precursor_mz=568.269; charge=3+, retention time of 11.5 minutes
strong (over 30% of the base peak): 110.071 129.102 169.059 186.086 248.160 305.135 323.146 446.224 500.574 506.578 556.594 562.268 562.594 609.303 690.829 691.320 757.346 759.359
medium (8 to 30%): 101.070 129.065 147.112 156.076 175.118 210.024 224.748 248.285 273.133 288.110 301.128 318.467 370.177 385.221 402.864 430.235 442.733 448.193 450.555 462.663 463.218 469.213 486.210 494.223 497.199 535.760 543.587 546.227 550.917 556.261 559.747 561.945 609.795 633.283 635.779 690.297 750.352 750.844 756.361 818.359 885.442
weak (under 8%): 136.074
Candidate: GQHYFGQKDQQ(+0.98)HTK (0.50) or GQHYFGQKDQ(+0.98)QHTK (0.45)
Positional isomers that this scan does not fully resolve.
Measured neutral mass: 1701.785 Da
Matched peaks under the best match:
m/z 101.070: immonium Q
m/z 110.071: immonium H
m/z 129.102: y1-H2O
m/z 136.074: immonium Y
m/z 147.112: y1
m/z 169.059: b2-NH3
m/z 186.086: b2
m/z 248.160: y2
m/z 273.133: internal-HY-CO
m/z 301.128: internal-HY
m/z 305.135: b3-H2O
m/z 323.146: b3
m/z 370.177: y6-H2O++
m/z 385.221: y3
m/z 486.210: b4
m/z 506.578: y12+++
m/z 535.760: y9++
m/z 562.268: prec-H2O+++
m/z 562.594: prec-NH3+++
m/z 609.303: y10++
m/z 633.283: b5
m/z 690.297: b6
m/z 690.829: y11++
m/z 750.352: y12-H2O++
m/z 750.844: y12-NH3++
m/z 757.346: y6
m/z 759.359: y12++
m/z 818.359: b7
m/z 885.442: y7

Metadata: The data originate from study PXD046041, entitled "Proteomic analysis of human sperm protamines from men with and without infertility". Origin (species): Homo sapiens. Recorded for this sample: material: sperm; extract: acid-extracted protamines, gel bands of protamine 1 and 2. The proteins had been digested by trypsin. Data acquired on Orbitrap Fusion Lumos.